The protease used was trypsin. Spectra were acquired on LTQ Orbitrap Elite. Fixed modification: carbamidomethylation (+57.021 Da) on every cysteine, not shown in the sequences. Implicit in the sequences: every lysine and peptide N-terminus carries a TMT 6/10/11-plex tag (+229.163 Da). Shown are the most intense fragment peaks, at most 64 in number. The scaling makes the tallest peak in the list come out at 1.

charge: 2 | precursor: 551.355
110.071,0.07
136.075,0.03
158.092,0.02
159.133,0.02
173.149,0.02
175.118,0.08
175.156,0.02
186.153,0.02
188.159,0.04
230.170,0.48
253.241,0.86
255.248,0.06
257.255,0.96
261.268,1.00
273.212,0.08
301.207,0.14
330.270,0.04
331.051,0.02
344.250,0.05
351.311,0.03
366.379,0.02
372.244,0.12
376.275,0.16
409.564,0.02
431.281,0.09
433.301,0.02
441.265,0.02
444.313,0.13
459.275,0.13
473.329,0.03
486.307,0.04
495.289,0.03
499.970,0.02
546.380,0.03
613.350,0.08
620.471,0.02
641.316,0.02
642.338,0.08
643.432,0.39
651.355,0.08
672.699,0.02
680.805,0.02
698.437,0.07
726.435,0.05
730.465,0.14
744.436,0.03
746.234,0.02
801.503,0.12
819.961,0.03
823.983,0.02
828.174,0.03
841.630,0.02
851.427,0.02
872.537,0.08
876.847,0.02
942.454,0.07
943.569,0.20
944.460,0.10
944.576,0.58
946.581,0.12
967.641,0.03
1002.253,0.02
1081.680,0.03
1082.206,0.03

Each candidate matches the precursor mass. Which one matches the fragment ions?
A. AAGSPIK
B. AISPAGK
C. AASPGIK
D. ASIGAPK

C, which is AASPGIK. Count of matched b and y ions: 7 for A, 5 for B, 10 for C and 5 for D.

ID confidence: secure, 99%
Fragment matches:
230.170,cleaved tag
643.432,y4
376.275,y1
730.465,y5
301.207,b1
459.275,b3
372.244,b2
801.503,y6
431.281,a3
613.350,b5
273.212,a1
698.437,a6
726.435,b6
344.250,a2
546.380,y3
441.265,b3-H2O